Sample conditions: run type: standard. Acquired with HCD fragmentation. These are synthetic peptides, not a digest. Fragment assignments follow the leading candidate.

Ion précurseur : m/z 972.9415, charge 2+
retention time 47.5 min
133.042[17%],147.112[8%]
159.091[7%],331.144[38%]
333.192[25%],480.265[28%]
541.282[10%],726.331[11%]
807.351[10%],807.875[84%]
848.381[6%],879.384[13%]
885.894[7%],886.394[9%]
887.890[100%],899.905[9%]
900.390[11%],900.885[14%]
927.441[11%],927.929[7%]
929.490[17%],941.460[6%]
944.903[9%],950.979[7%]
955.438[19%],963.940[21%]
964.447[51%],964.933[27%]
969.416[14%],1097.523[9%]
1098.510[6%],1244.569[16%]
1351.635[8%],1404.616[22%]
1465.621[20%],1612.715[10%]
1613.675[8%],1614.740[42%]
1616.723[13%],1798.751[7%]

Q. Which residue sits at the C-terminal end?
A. Lysine [K].

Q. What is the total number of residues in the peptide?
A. 15 amino acid residues.

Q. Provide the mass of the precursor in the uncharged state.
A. By the relation M = (m/z − 1.00728) × 2, M is 1943.868 Da.

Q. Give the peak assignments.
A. 133.04 is C(cam) immonium, 147.11 is y1+, 159.09 is W immonium, 331.14 is b3+, 333.19 is y2+, 480.27 is y3+, 541.28 is b5+, 726.33 is y5+, 807.88 is y12++, 848.38 is b7+, 879.38 is y13-NH3++, 887.89 is y13++, 899.91 is b14++, 963.94 is prec-H2O++, 964.45 is prec-NH3++, 969.42 is y7+, 1097.52 is y8+, 1244.57 is y9+, 1404.62 is y10+, 1465.62 is b12+, 1612.72 is b13+, 1614.74 is y12+, 1798.75 is b14+

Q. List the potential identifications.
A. GIC[Carbamidomethyl]PIC[Carbamidomethyl]FKNEMDFWK
ID confidence: firm

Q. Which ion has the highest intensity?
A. The peak at m/z 887.890 comes from y13++, that is, the last 13 residues (CPICFKNEMDFWK), charge 2+.

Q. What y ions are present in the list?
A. y1, y2, y3, y5, y7, y8, y9, y10, y12 and y13.

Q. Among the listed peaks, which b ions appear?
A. b3, b5, b7, b12, b13 and b14.